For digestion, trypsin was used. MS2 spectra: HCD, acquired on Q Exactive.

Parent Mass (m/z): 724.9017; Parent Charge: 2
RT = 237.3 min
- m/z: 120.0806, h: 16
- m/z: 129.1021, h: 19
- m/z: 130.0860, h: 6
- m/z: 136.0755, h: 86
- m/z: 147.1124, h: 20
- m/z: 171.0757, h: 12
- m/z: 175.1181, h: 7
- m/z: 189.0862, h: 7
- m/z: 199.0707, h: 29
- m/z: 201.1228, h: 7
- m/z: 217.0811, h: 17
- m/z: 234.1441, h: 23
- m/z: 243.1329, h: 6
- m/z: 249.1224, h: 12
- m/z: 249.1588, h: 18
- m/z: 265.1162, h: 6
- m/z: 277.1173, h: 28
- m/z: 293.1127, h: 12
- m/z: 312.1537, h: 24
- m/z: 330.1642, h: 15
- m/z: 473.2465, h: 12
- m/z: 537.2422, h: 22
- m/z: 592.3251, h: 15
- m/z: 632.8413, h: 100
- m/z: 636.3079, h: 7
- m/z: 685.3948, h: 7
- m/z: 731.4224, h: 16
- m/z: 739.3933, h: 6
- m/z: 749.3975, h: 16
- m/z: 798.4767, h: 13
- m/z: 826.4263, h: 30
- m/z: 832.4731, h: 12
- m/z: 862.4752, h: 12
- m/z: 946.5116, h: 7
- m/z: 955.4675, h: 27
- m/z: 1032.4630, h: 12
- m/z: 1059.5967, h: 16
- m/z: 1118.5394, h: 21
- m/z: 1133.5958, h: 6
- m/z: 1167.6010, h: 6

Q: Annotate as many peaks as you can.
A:
| m/z | ion |
|---|---|
| 147.1124 | y1 |
| 731.4224 | y7 |
| 832.4731 | y8 |
| 946.5116 | y9 |
| 1059.5967 | y10 |
| 277.1173 | b2 |
| 129.1021 | y1-H2O |
| 130.0860 | y1-NH3 |
| 249.1224 | a2 |
| 120.0806 | imm(F) |

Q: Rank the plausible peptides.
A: EFILNTPTLTATK (0.99)
Apparently also in the isolation window: ESLYESFSSAISK (2+), giving b2 217.0811, y2 234.1441, b3 330.1642, y6 592.3251, y7 739.3933, y8 826.4263, y9 955.4675